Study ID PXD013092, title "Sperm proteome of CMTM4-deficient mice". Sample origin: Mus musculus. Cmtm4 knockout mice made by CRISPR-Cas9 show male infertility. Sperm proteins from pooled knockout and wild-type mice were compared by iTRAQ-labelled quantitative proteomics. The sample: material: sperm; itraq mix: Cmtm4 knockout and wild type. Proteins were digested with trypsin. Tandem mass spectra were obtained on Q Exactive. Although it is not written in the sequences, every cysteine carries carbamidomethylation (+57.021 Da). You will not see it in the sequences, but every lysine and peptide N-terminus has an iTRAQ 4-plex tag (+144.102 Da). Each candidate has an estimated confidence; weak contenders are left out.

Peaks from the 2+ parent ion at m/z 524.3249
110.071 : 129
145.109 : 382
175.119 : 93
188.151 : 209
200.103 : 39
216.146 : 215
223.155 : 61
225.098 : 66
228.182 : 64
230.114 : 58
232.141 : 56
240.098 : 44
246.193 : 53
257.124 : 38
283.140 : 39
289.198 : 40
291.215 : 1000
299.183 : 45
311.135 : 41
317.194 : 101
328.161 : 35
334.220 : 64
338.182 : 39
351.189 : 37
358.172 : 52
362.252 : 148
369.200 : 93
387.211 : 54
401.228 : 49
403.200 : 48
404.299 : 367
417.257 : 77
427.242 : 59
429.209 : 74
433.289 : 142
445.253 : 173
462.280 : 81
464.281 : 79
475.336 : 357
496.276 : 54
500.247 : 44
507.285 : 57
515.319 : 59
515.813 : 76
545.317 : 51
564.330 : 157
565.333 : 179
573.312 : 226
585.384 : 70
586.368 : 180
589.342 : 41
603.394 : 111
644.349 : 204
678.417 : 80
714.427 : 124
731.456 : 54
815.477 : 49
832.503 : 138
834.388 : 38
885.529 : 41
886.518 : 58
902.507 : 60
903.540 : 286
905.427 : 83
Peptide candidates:
- ATQQAIK 0.99
Modified residues: only the fixed ones
Chemical formula: C40[13C]6H82N12[15N]2O13
Explained intensity: 64%
Backbone bonds with an ion: 6 of 6
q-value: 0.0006
Source protein: Cilia- and flagella-associated protein 77 (Cfap77, A0A087WRI3)
Position in protein: 197-203
Protein's organism: Mus musculus
Interpreted peaks:
145.11  tag ion
188.15  a1
200.10  internal-QA
216.15  b1
230.11  internal-TQ
257.12  internal-QQ
289.20  a2
291.22  y1
299.18  b2-H2O
317.19  b2
328.16  internal-QQA
358.17  internal-TQQ
404.30  y2
417.26  a3
427.24  b3-H2O
429.21  internal-TQQA
445.25  b3
475.34  y3
515.32  p-H2O++
515.81  p-NH3++
545.32  a4
573.31  b4
585.38  y4-H2O
586.37  y4-NH3
603.39  y4
644.35  b5
714.43  y5-NH3
731.46  y5
815.48  y6-NH3
832.50  y6